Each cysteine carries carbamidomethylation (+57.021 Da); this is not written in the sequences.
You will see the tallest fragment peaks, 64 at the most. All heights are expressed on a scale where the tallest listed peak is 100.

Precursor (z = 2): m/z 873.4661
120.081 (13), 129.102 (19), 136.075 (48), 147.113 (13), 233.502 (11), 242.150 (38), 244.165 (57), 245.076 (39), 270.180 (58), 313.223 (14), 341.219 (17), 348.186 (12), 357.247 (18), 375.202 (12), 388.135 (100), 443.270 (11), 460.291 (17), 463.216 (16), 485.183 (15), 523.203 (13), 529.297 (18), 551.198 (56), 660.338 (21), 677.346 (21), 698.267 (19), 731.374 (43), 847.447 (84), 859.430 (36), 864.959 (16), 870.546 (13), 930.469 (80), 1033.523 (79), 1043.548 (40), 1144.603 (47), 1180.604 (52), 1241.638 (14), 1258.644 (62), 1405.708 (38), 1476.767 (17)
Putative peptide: VGLAFNTLAQAMGDLPK - confident, 99%
Elemental formula: C78H128N20O23S | Error: -0.3 ppm | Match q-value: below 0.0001 | Protein match: Sorting nexin (NEZAVI_LOCUS4813, A0A9P0ED32) | Protein positions: 370-386 | Order not shown by the fragments: V1-L3, G13-D14
Fragment assignments: immonium F (120.08) | a2 (129.10) | y1 (147.11) | GLA internal (242.15) | y2 (244.17) | b3 (270.18) | a4 (313.22) | b4 (341.22) | y3 (357.25) | y5 (529.30) | y6 (660.34) | y7 (731.37) | y8 (859.43) | precursor-NH3(2+) (864.96) | y9 (930.47) | y10 (1043.55) | y11 (1144.60) | y12 (1258.64) | y13 (1405.71)

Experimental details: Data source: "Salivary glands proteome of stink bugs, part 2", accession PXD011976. Sample from Nezara viridula. Sample details: material: salivary glands; sex and stage: mature female; extract: soluble protein extract, trypsin digest. Enzyme used for proteolysis: trypsin. Note that the instrument was Q Exactive Plus.